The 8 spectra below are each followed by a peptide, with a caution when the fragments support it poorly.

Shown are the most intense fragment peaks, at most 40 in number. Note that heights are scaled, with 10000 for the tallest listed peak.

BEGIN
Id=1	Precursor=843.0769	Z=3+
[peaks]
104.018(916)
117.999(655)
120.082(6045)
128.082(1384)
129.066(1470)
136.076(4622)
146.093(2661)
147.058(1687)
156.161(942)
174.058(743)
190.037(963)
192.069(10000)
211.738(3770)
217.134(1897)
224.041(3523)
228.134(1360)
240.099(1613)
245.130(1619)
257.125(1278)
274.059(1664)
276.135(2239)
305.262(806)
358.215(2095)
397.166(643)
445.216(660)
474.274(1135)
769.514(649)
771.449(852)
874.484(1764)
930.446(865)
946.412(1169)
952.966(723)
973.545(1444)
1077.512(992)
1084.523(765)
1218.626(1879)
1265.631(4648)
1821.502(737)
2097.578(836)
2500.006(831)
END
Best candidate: QQPFLLMEC[+71.0371]TPSAVNWHNVNK
Confidence in the match: 0.60
Runners-up: -
Labelled peaks: imm. F = 120.082, y11 = 1265.631, int PFL = 358.215, b2-NH3 = 240.099, b2 = 257.125, y4 = 474.274, b18^2 = 1084.523

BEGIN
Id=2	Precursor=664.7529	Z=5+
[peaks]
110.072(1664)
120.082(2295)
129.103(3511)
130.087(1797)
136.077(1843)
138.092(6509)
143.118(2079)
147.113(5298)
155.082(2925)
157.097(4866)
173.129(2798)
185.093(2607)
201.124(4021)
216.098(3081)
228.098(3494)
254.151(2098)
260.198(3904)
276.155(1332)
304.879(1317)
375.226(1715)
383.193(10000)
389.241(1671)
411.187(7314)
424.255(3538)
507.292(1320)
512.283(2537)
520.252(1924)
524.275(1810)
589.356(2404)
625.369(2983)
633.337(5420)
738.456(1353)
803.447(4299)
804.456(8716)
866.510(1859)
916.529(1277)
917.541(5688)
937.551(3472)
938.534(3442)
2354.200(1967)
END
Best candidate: GSTPGVGLISPPPHHDIYSIEDLAQLIHDLK
Confidence in the match: 0.90
Runners-up: -
Modified residues: none
Order taken from the database: G1-P11, P12-L23
Labelled peaks: y1 = 147.113, y2 = 260.198, int PGVGL = 424.255, y1-H2O = 129.103, b3-H2O = 228.098, y8 = 937.551, y5 = 625.369, y4 = 512.283, int PGV = 254.151, y20 = 2354.200, y7 = 866.510, imm. Y = 136.077, y1-NH3 = 130.087, y3 = 375.226, imm. H = 110.072, y6 = 738.456

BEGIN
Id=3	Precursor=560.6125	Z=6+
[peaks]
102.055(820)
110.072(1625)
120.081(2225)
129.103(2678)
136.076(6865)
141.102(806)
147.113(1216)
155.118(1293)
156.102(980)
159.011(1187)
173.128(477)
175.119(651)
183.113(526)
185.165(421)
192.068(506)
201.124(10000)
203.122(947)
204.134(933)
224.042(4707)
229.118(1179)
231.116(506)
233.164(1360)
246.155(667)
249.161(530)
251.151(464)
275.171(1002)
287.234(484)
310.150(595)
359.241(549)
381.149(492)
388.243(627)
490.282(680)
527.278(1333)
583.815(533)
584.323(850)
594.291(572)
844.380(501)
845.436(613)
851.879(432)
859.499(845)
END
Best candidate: DIATHIYEEVKHESYDYVIYDHHLLAGK
Confidence in the match: 0.60
Runners-up: -
Labelled peaks: a2 = 201.124, imm. Y = 136.076, y1-H2O = 129.103, imm. H = 110.072, y9^2 = 527.278, y1 = 147.113, b2 = 229.118, y3 = 275.171, y2 = 204.134, imm. E = 102.055, int ATH = 310.150, y10^2 = 583.815, int HI = 251.151

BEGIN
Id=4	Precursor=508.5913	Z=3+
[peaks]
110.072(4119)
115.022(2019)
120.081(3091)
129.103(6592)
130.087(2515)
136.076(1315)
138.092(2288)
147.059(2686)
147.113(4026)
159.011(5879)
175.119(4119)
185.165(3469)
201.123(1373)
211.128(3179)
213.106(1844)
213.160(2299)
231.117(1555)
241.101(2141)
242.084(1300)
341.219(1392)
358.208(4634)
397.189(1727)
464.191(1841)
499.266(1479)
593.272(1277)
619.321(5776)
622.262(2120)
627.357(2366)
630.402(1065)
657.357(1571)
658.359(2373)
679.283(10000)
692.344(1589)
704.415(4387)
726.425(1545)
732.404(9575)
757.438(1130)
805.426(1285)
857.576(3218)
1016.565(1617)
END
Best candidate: YREGLLIGSAC[+71.0371]DR
Confidence in the match: 0.90
Runners-up: -
Labelled peaks: y6 = 679.283, b6 = 732.404, b5 = 619.321, a6 = 704.415, y1 = 175.119, y5 = 622.262, y3 = 464.191, imm. Y = 136.076

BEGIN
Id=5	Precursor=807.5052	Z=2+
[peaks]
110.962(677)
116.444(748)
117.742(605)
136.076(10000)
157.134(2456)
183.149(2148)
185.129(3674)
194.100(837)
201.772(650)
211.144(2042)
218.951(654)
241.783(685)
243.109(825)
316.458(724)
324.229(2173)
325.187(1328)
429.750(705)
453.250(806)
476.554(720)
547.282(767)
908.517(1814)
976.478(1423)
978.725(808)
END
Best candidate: AIVPLLVPLFVSAFK
Confidence in the match: 0.60
Runners-up: -
Labelled peaks: b2 = 185.129, a2 = 157.134, int PLL = 324.229, y8 = 908.517

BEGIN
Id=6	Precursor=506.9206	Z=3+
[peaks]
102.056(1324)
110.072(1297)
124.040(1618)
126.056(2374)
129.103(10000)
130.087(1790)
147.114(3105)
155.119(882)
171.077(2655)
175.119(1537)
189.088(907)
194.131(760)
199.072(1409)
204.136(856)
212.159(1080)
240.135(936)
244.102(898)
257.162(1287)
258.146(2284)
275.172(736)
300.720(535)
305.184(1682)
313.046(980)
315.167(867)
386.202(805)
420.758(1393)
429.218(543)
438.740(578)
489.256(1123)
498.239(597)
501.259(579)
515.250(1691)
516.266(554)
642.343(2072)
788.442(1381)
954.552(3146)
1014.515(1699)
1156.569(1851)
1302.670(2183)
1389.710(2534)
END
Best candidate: unidentified

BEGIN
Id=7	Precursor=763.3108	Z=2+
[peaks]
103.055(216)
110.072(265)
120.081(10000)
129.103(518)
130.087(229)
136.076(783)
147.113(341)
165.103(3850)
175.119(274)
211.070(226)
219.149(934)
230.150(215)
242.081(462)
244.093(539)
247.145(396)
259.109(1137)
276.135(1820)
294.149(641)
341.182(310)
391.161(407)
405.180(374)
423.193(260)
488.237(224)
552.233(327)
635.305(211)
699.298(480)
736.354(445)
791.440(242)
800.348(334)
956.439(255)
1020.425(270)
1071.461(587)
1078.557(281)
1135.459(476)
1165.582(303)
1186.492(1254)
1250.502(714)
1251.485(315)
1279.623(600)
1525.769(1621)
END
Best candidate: unknown

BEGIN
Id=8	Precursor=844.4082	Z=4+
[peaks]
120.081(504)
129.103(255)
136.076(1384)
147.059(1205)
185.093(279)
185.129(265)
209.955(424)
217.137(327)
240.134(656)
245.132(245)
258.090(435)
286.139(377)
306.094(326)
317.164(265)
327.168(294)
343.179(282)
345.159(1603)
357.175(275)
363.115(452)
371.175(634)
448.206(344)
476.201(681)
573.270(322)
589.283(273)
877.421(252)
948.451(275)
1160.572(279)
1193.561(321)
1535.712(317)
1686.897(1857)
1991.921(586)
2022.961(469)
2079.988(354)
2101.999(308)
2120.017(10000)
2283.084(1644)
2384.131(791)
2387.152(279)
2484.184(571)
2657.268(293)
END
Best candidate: no peptide assigned

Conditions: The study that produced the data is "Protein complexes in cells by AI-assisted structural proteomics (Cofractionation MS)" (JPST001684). In terms of species, the sample is from Bacillus subtilis subsp. subtilis str. 168. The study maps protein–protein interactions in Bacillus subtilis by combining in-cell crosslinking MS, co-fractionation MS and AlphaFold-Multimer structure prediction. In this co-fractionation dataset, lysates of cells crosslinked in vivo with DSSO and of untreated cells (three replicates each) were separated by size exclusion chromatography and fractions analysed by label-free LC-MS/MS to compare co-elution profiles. enzyme=trypsin. Instrument for these spectra: Q Exactive.